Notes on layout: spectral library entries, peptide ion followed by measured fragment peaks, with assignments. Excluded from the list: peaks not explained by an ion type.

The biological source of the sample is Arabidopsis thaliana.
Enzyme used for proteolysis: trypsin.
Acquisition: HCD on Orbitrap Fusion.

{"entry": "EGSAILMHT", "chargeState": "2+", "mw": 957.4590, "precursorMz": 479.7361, "peak_list": [[84.044, 12, "immonium E-H2O"], [86.096, 85, "immonium L/I"], [102.055, 17, "a1"], [110.071, 60, "immonium H"], [157.133, 11, "internal AI-CO"], [159.076, 13, "a2"], [169.060, 26, "b2-H2O"], [185.129, 7, "internal AI"], [187.071, 8, "b2"], [239.114, 48, "y2-H2O"], [241.110, 3, "internal MH-CO"], [256.093, 24, "b3-H2O"], [257.124, 100, "y2"], [269.107, 28, "internal MH"], [272.160, 7, "internal SAI"], [274.103, 6, "b3"], [298.212, 4, "internal AIL"], [327.130, 35, "b4-H2O"], [370.155, 20, "y3-H2O"], [382.191, 33, "internal LMH"], [388.166, 29, "y3"], [440.213, 9, "b5-H2O"], [483.237, 22, "y4-H2O"], [495.275, 9, "internal ILMH"], [501.249, 70, "y4"], [596.318, 10, "y5-H2O"], [614.332, 28, "y5"], [685.374, 7, "y6"]]}
Match confidence: near certain

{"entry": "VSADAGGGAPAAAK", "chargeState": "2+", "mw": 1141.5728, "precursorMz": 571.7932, "peak_list": [[129.104, 12, "y1-H2O"], [131.082, 8, "internal SA-CO"], [147.115, 12, "y1"], [159.078, 13, "internal SA"], [159.115, 20, "a2"], [169.099, 23, "b2-H2O"], [187.072, 6, "internal AD"], [187.110, 26, "b2"], [240.137, 26, "b3-H2O"], [274.107, 25, "internal SAD"], [289.192, 11, "y3"], [373.181, 12, "b4"], [457.285, 51, "y5"], [585.342, 14, "y7"], [642.369, 29, "y8"], [699.390, 100, "y9"], [770.429, 40, "y10"], [885.458, 29, "y11"], [956.491, 17, "y12"], [1043.528, 12, "y13"]]}
Match confidence: near certain